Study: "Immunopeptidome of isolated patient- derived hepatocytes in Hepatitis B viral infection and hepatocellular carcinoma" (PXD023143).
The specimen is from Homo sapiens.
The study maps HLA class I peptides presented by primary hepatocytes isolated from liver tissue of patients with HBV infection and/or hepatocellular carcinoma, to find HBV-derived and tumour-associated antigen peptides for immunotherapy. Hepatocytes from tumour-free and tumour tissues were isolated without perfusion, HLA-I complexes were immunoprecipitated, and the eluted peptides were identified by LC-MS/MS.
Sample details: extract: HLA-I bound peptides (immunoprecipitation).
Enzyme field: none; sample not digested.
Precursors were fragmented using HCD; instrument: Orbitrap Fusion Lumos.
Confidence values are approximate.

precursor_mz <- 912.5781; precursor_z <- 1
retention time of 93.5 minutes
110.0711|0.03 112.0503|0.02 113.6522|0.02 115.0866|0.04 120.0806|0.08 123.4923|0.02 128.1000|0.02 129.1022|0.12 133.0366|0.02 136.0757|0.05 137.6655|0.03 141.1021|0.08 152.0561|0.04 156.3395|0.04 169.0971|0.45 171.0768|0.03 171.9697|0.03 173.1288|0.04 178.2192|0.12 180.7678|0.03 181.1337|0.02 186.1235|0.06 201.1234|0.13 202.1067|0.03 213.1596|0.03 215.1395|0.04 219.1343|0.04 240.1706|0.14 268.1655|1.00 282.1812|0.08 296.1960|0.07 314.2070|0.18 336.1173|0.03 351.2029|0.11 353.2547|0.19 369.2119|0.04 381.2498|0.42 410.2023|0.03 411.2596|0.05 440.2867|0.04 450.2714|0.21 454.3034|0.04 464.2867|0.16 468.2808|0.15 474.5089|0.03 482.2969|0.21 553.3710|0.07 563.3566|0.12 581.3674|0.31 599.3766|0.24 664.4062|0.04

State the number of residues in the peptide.
9 residues in total.

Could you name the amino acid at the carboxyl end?
Residue: valine (V).

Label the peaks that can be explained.
y2 +TV = 219.1343, y6 = 599.3766, b2 +SL = 201.1234, b3 +I = 314.2070, b4 +P = 411.2596, b5 +A = 482.2969, b6 +V = 581.3674, b5-H2O = 464.2867, b6-H2O = 563.3566, a2 = 173.1288, a5 = 454.3034, a6 = 553.3710, internal-PAV = 268.1655, internal-IPA = 282.1812, internal-IPAV = 381.2498

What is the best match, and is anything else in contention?
SLIPAVLTV (confidence 0.98)

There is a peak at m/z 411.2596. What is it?
That's b4 at m/z 411.2596, in other words the first 4 residues (SLIP), charge 1+.

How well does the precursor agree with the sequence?
The deviation from the calculated m/z of 912.5764 is +1.8 ppm.

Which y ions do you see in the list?
y2 and y6.

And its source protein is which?
Myogenesis-regulating glycosidase (MYORG, Q6NSJ0), residues 533 to 541.